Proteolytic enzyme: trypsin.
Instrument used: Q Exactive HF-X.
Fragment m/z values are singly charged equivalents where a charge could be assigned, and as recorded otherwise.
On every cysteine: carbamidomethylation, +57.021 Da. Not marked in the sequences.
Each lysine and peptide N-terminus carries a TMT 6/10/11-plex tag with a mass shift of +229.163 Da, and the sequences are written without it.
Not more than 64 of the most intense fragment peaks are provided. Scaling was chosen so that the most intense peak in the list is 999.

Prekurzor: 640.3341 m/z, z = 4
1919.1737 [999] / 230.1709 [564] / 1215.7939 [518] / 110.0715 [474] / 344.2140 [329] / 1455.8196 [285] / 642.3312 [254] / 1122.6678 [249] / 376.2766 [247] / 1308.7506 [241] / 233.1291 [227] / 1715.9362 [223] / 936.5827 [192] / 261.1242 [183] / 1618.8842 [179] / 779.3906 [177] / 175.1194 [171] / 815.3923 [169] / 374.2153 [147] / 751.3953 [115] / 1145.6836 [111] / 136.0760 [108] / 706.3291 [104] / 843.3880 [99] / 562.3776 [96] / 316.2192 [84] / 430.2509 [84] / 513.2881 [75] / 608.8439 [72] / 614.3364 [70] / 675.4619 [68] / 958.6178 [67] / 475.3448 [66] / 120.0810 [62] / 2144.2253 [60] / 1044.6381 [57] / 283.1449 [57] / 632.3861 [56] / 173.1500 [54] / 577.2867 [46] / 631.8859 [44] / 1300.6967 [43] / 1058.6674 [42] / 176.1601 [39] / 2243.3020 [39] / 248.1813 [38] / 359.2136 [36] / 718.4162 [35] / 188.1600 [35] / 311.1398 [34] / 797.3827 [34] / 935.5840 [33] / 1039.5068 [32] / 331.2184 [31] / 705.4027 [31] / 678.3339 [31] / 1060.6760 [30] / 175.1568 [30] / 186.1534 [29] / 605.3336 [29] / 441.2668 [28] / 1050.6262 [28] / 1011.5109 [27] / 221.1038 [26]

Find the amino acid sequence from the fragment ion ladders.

The 4+ precursor at m/z 640.3341 corresponds to a neutral mass of 2557.307 Da.

Starting from water plus a proton (19.018), the y series reads from the C-terminus:
y1 175.1194: +156.1016 = R
y3 374.2153: +199.0959 = a gap, perhaps A + Q
y? 1044.6381: +670.4228 = a gap, left open
y? 1145.6836: +101.0455 = T
y? 1308.7506: +163.0670 = Y
y? 1455.8196: +147.0690 = F
y? 1618.8842: +163.0646 = Y
y? 1715.9362: +97.0520 = P
Remainder from the last y ion to MH+: 842.38 = a gap, left open

b series | from N-terminus | start H+ (1.007):
b1 359.2136: +358.2063 = E with the terminal +229.16
b2 430.2509: +71.0373 = A
b3 577.2867: +147.0358 = M(+15.99)
b4 706.3291: +129.0424 = E
b5 843.3880: +137.0589 = H

Putting the steps together: EAM(+15.99)EHPYFYT(670.4228 Da)(199.0959 Da)R. This is not a full sequence.

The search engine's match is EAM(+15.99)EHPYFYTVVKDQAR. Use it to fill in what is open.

VVK(+229.16)D accounts for the 670.4228 gap (calc. 670.422).
QA accounts for the 199.0959 gap (calc. 199.096).
Its calculated mass is 2557.304 Da, and the precursor gives 2557.307.

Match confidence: 0.99
Fragment matches:
y1: 175.1194
y3: 374.2153
y7: 1044.6381
y8: 1145.6836
y9: 1308.7506
y10: 1455.8196
y11: 1618.8842
y12: 1715.9362
b1: 359.2136
b2: 430.2509
b3: 577.2867
b4: 706.3291
b5: 843.3880
b3-CH4SO: 513.2881
b4-CH4SO: 642.3312
b5-CH4SO: 779.3906
b7-CH4SO: 1039.5068
a1: 331.2184
a4: 678.3339
a5: 815.3923
imm(H): 110.0715
imm(F): 120.0810
imm(Y): 136.0760
intact tag: 230.1709